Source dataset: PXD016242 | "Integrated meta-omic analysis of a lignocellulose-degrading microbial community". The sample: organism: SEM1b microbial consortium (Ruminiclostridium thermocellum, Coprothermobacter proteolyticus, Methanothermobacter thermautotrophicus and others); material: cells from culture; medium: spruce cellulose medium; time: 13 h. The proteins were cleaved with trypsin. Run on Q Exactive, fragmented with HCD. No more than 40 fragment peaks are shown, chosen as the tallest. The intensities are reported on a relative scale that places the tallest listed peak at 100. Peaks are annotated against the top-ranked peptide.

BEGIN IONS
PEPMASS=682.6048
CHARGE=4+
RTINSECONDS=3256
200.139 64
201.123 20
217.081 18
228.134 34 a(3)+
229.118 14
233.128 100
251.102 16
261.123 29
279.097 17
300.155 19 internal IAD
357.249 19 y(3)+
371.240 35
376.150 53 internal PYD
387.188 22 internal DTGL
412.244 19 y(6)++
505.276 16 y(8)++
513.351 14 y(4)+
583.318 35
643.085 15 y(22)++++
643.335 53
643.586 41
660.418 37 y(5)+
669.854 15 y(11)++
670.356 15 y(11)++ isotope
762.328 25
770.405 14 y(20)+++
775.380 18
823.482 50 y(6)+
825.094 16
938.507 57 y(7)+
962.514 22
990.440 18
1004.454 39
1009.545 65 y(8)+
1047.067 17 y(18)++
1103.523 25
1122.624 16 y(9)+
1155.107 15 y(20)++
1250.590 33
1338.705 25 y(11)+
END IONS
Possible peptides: {"GTPYDTGLDLDKLSEIADYFRPLK": "fairly confident"}
Modifications: none | Molecular formula: C124H191N29O40 | Calculated mass: 2726.3803 Da | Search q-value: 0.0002 | From protein: Conserved carboxylase region (Cthe_0701, A3DDA7) | Residues: 251-274